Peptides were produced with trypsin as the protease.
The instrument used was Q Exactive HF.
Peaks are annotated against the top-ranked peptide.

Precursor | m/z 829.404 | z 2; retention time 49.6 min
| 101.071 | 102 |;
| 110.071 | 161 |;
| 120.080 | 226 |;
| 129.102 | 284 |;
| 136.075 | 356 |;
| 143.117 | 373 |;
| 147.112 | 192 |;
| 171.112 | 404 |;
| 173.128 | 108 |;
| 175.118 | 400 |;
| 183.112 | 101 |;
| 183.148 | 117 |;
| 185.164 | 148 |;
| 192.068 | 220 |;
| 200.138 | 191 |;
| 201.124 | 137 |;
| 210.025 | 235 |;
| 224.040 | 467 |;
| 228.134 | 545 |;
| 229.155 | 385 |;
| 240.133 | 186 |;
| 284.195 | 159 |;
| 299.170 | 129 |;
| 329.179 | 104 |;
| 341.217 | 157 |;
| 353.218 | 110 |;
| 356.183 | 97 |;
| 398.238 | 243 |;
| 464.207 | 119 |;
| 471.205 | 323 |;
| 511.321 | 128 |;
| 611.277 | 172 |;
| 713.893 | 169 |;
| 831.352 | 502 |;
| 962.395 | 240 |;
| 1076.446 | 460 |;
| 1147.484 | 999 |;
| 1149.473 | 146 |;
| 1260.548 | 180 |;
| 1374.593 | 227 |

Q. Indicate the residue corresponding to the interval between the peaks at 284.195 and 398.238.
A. The match is asparagine (N): gap 114.043, residue mass 114.043.

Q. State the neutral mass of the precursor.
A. Evaluating 2 × (m/z − 1.00728) gives 1656.793 Da.

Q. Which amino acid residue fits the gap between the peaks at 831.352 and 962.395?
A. The observed gap, 131.043, agrees with the residue mass of methionine (M), 131.040.

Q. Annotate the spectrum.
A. [(175.118, "y1"), (464.207, "y4"), (611.277, "y5"), (831.352, "y7"), (962.395, "y8"), (1076.446, "y9"), (1147.484, "y10"), (1260.548, "y11"), (1374.593, "y12"), (171.112, "b2"), (284.195, "b3"), (398.238, "b4"), (511.321, "b5"), (143.117, "a2"), (200.138, "int LN-28"), (228.134, "int LN"), (299.170, "int NIA"), (341.217, "int LNI"), (120.080, "imm F"), (136.075, "imm Y")]

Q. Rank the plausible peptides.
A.
1) AVLNIANMGYFSSDR, secure

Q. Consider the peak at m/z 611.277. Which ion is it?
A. m/z: 611.277 | Ion: y5 | Description: the last 5 residues (FSSDR), charge 1+

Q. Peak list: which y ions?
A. y1, y4, y5, y7, y8, y9, y10, y11 and y12.

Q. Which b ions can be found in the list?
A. b2, b3, b4 and b5.

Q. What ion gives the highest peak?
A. The ion y10 accounts for m/z 1147.484: the last 10 residues (ANMGYFSSDR), charge 1+.